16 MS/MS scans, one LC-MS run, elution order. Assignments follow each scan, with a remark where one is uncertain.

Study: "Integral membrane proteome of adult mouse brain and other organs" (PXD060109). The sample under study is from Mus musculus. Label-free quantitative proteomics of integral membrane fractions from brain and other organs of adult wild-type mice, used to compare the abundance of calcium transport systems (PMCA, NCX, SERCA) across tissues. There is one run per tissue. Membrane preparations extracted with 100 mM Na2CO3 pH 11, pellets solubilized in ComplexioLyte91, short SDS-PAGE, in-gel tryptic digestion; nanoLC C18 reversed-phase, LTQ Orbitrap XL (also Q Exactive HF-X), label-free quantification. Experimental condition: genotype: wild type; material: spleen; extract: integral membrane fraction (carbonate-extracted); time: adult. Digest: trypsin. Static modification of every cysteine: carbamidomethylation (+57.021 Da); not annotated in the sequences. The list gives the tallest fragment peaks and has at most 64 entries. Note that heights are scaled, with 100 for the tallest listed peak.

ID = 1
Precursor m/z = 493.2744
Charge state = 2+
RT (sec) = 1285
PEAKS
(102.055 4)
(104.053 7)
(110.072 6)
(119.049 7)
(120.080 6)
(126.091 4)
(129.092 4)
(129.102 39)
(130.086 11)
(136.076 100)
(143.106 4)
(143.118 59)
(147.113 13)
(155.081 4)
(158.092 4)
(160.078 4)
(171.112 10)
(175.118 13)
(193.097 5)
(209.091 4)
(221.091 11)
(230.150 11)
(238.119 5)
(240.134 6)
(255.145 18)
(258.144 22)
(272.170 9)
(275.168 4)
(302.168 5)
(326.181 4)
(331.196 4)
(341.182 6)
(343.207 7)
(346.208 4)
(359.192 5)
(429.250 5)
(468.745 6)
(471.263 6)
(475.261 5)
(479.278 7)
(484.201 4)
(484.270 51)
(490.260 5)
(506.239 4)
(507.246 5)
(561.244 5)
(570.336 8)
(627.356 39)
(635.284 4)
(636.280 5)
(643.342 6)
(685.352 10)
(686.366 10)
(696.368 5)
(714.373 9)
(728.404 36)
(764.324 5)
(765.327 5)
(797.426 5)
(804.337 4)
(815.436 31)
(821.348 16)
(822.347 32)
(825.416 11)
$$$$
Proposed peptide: unidentified
Measured neutral mass: 984.534 Da

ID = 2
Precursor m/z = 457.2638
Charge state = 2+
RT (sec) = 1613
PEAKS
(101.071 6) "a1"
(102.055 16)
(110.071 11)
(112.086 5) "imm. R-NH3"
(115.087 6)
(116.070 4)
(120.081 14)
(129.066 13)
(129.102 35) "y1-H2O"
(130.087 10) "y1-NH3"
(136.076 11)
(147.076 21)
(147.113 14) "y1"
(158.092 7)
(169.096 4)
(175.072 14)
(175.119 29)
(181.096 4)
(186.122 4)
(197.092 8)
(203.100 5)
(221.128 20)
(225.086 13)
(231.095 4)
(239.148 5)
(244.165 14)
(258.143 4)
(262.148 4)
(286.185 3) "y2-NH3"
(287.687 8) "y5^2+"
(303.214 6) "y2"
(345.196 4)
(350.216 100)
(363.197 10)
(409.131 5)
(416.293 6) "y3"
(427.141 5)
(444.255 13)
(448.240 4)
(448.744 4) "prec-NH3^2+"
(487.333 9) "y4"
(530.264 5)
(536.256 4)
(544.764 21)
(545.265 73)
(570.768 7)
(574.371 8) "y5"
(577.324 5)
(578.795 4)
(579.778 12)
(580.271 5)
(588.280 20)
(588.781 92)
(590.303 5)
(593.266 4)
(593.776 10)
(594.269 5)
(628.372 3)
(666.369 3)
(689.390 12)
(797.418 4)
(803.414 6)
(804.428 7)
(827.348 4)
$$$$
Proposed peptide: QPNSAIRK, probability 85%
Mods: none
Precursor mass error: -1.2 ppm
Intensity explained: 14%
Bond coverage: 5 of 7
From protein: Small ribosomal subunit protein uS12 (Rps23, P62267)
Measured neutral mass: 912.513 Da

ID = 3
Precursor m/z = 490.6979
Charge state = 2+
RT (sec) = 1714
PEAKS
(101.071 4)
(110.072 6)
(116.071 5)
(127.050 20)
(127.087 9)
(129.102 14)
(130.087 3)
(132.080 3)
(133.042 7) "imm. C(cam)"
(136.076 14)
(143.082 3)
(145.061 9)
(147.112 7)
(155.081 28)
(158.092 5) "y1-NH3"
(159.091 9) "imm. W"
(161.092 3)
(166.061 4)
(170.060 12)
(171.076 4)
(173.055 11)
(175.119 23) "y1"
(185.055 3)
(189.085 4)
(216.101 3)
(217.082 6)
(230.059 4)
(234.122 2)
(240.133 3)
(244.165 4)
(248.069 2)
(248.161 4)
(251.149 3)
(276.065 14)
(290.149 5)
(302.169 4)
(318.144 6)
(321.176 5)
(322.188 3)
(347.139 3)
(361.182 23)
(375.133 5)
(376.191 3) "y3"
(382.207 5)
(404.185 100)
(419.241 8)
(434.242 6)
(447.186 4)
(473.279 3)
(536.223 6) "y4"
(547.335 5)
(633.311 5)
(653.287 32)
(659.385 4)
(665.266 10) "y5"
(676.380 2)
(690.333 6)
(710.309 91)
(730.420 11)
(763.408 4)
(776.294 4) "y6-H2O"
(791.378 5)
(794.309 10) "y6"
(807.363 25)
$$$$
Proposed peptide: WEECSNR, probability 90%
Mods: only the fixed ones
Precursor mass error: -0.5 ppm
Intensity explained: 12%
Bond coverage: 5 of 6
From protein: Starch-binding domain-containing protein 1 (Stbd1, Q8C7E7)
Measured neutral mass: 979.381 Da
Likely co-fragmented peptide: GDPGYEGER, 2+, precursor 490.21. Ions: 173.06 b2, 361.18 y3, 653.29 y5, 710.31 y6, 807.36 y7

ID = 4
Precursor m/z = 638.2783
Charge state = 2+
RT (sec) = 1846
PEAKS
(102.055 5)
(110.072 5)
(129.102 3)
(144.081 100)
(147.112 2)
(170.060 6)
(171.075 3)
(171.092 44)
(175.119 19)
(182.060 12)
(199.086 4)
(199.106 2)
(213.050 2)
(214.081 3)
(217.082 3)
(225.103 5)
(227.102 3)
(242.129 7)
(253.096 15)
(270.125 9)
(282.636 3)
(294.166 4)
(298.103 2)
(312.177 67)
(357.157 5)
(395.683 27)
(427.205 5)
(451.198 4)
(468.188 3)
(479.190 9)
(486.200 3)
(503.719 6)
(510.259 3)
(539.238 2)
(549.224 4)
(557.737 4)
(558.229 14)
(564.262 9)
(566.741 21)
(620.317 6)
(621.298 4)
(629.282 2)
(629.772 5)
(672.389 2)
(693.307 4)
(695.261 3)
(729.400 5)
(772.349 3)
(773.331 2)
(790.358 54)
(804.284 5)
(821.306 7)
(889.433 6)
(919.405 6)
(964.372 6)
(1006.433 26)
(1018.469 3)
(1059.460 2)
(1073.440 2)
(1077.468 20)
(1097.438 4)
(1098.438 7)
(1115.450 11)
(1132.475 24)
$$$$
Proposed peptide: no reliable match
Measured neutral mass: 1274.542 Da

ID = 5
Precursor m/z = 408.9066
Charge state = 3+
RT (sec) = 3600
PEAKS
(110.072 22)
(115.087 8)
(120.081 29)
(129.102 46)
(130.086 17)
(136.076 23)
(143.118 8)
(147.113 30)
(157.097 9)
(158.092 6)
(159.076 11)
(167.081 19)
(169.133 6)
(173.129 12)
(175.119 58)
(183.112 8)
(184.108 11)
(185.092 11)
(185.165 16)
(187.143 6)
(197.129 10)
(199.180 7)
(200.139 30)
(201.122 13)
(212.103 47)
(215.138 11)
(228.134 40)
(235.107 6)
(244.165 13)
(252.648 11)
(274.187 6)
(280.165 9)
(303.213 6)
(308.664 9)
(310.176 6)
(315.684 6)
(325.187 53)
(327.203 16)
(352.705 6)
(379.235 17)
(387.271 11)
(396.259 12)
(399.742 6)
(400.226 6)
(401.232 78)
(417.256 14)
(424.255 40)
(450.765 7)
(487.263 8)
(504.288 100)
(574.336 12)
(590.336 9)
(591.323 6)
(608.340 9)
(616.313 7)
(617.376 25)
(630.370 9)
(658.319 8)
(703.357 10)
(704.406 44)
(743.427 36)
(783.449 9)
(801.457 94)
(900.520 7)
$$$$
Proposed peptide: unassigned
Measured neutral mass: 1223.698 Da

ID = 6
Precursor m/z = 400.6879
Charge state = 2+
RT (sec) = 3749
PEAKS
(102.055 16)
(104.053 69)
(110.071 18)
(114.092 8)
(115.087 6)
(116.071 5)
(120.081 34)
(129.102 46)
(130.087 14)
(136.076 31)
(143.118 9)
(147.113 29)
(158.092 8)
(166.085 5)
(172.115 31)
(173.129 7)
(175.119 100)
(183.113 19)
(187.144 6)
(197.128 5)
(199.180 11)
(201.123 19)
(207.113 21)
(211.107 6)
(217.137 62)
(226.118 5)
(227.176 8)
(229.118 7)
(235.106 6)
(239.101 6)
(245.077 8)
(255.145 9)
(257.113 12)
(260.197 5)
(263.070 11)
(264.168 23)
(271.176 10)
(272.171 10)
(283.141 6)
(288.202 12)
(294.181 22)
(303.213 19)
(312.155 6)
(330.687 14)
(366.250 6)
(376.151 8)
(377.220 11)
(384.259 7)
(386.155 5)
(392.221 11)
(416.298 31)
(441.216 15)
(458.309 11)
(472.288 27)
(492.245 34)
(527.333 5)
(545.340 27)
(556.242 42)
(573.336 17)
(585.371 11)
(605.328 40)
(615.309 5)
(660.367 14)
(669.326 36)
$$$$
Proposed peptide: unassigned
Measured neutral mass: 799.361 Da

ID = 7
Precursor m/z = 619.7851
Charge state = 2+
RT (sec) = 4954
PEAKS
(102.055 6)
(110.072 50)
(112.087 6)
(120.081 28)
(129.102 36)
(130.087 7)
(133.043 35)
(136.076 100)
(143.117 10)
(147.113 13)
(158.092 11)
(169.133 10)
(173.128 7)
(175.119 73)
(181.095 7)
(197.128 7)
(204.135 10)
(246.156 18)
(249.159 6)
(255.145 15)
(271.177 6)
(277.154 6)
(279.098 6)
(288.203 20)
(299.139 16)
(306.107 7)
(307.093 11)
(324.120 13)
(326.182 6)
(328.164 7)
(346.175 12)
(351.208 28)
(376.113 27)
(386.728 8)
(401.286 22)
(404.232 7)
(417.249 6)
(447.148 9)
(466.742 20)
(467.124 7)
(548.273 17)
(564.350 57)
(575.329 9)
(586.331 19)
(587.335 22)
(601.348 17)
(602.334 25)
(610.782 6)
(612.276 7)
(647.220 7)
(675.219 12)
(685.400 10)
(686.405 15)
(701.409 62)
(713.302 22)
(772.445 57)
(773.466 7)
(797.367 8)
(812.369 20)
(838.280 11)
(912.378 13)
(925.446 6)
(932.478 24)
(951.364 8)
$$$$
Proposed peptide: no reliable match
Measured neutral mass: 1237.556 Da

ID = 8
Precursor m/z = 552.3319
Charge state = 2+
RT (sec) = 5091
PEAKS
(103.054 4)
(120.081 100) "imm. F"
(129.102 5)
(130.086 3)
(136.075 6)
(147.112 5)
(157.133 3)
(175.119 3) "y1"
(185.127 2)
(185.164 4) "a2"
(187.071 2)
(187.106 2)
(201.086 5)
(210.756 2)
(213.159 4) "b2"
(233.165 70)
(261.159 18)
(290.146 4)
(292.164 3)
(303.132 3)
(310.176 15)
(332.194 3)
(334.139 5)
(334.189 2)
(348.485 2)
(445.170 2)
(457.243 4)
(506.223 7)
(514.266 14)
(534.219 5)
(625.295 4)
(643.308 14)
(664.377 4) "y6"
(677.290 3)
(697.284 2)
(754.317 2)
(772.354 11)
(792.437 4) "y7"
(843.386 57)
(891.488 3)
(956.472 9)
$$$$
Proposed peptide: VLVQATVFAR, probability 45%
Measured neutral mass: 1102.649 Da

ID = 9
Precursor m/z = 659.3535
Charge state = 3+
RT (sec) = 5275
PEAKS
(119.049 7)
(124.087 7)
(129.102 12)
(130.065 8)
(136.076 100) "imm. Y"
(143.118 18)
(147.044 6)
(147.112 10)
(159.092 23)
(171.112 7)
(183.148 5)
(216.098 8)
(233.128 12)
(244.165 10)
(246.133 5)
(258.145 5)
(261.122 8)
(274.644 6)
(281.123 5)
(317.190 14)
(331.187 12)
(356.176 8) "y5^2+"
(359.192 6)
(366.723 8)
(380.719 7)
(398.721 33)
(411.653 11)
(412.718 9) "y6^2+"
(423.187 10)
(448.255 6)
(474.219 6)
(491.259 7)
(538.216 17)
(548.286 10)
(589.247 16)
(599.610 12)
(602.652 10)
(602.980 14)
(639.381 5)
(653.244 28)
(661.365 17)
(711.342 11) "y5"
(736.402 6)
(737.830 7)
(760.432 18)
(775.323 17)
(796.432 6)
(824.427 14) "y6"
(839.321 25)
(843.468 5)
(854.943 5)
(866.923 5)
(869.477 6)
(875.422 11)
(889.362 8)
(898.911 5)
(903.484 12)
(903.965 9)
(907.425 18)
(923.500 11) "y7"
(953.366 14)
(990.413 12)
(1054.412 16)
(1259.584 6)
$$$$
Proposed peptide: EMPHKFVIAVLMEYIR, probability 30%
Measured neutral mass: 1975.039 Da
Likely co-fragmented peptide: YPIEHGIITNWDDM(+15.99)EK, 3+, precursor 659.64. Ions: 147.11 y1, 261.12 b2, 423.19 y3, 538.22 y4, 653.24 y5, 839.32 y6, 953.37 y7, 1054.41 y8

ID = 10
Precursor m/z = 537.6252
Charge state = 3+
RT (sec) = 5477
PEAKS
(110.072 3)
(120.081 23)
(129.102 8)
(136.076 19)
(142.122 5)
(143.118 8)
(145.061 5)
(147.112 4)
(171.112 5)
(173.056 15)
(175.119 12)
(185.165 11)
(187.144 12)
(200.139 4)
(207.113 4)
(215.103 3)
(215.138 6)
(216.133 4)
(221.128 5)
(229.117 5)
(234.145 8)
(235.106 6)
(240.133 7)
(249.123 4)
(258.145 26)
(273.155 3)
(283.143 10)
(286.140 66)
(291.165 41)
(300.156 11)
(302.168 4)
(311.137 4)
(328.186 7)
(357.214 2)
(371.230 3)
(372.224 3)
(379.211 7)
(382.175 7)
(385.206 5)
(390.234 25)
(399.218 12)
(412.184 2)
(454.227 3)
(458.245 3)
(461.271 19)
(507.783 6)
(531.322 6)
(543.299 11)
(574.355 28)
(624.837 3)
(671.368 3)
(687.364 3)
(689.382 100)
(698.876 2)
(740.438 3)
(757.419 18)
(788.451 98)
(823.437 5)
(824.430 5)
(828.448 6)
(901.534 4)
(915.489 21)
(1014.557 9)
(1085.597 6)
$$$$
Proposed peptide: no confident match
Measured neutral mass: 1609.854 Da
Some peaks fit a peptide that may have been co-isolated: DGLVDLAVGSK, 2+, precursor 537.30. Ions: 147.11 y1, 173.06 b2, 234.15 y2, 286.14 b3, 291.17 y3, 385.21 b4, 390.23 y4, 461.27 y5, 574.36 y6, 689.38 y7, 788.45 y8, 901.53 y9

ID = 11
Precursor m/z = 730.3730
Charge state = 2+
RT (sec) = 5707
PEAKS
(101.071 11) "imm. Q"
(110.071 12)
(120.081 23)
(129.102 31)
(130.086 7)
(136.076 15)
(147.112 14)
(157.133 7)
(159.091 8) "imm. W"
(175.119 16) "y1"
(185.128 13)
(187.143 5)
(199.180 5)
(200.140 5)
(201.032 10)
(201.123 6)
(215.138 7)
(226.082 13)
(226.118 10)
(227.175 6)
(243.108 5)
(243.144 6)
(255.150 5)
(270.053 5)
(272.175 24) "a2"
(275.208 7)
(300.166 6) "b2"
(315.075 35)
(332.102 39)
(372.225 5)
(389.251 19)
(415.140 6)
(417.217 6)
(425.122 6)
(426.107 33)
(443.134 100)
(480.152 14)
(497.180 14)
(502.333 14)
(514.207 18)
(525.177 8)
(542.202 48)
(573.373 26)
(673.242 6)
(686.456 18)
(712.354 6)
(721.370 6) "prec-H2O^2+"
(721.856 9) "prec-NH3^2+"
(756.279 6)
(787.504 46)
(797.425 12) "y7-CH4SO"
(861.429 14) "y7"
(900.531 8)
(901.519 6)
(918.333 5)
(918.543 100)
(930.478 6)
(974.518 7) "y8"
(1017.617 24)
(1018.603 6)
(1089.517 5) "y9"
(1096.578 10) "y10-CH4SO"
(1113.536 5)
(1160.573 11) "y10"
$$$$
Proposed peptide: WIADLPSM(+15.99)QLNR, probability 45%; alternatively CDRTRHMLTIR isolated at M+1, probability 5%
More than one sequence is compatible with the scan.
Measured neutral mass: 1458.731 Da

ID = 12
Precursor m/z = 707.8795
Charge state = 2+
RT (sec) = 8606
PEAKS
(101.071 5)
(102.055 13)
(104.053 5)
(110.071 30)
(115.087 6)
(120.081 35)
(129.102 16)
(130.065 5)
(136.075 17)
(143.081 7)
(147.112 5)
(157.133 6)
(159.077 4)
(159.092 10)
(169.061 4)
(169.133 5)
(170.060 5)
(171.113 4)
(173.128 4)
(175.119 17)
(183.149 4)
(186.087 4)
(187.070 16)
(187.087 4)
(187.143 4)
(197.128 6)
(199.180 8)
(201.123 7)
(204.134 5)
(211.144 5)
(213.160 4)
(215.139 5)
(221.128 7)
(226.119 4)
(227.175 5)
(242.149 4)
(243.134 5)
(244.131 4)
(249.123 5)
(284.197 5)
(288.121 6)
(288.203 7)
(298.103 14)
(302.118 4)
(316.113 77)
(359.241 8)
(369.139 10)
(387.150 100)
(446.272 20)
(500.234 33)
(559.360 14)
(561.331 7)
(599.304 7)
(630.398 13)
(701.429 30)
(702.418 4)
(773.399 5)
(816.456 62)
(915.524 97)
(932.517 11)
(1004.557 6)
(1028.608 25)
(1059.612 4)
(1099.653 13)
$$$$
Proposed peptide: unidentified
Measured neutral mass: 1413.744 Da

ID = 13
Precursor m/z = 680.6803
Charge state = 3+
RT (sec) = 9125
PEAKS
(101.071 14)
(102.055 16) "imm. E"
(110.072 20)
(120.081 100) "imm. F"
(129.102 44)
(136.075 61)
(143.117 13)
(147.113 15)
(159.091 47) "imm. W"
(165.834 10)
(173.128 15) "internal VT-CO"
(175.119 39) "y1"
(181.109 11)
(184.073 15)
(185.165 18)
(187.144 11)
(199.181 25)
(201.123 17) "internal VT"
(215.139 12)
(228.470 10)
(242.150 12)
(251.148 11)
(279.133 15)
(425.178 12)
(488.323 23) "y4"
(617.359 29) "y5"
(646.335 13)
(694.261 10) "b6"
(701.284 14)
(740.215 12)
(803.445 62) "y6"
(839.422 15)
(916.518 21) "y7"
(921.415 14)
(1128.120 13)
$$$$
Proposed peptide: SADM(+15.99)WSFAVLLWELVTR, probability 90%
Mods: oxidation on M4
Precursor mass error: +0.2 ppm
Intensity explained: 48%
Bond coverage: 6 of 16
From protein: Scaffold protein ILK (Ilk, O55222)
Measured neutral mass: 2039.019 Da

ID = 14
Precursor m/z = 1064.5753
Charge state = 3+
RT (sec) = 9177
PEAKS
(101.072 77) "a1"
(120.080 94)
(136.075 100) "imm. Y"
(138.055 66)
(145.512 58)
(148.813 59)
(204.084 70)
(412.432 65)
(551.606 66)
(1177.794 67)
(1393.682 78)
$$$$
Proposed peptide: QAAKAVHSNPADPALWSLLSRIVAQYTQR, probability 35%
Measured neutral mass: 3190.704 Da

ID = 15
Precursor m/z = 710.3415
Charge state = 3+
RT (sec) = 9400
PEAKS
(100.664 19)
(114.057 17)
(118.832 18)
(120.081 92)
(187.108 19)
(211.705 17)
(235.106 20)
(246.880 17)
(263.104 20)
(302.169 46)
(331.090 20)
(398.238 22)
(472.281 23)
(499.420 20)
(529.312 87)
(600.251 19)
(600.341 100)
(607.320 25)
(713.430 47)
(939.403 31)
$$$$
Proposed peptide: no peptide assigned
Measured neutral mass: 2128.003 Da

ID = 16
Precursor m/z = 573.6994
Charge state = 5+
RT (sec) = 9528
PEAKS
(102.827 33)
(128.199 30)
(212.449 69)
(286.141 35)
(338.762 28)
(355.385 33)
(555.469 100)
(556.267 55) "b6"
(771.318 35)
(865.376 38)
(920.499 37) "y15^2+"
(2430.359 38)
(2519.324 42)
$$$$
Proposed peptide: ALNAADPGSDLLSVQALQRQHEVFER, probability 60%
Measured neutral mass: 2863.461 Da